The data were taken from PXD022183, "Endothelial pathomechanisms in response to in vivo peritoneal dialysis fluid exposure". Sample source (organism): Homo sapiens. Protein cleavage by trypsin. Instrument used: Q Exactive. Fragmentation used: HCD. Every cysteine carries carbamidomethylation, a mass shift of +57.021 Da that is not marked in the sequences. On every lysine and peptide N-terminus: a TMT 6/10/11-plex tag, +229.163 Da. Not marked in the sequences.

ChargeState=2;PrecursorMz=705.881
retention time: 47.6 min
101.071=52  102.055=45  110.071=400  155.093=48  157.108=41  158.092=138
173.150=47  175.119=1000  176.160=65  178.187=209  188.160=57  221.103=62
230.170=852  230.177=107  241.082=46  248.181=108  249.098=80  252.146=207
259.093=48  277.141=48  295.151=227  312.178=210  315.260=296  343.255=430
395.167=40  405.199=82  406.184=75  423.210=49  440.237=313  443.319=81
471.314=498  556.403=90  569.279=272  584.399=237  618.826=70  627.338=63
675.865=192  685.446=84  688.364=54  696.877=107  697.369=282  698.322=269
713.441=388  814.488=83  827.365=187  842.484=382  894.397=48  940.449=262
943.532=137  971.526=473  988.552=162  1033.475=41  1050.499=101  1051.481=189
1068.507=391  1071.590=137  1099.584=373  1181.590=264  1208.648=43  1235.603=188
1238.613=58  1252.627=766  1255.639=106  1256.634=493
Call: LQLEEEQHR
Confidence: 99%
Formula: C57[13C]4H100N17[15N]O20; Bond coverage: 8 of 8; From protein: Periplakin (PPL, O60437); Taxon: Homo sapiens; Observed mass: 1409.747 Da
What each peak is: 175.119: y(1); 230.170: intact tag; 471.314: b(2); 971.526: b(6); 343.255: b(1); 110.071: immonium H; 1068.507: y(8); 713.441: b(4); 842.484: b(5); 1099.584: b(7); 440.237: y(3); 315.260: a(1); 697.369: parent-NH3++; 569.279: y(4); 698.322: y(5); 940.449: y(7); 584.399: b(3); 295.151: y(2)-NH3; 312.178: y(2); 1051.481: y(8)-NH3; 827.365: y(6); 158.092: y(1)-NH3; 943.532: a(6); 1071.590: a(7); 696.877: parent-H2O++; 1050.499: y(8)-H2O; 556.403: a(3); 685.446: a(4); 814.488: a(5); 443.319: a(2); 618.826: b(8)++; 101.071: immonium Q; 423.210: y(3)-NH3; 259.093: internal-EE; 241.082: internal-EE-H2O; 102.055: immonium E; 157.108: y(1)-H2O; 395.167: internal-EQH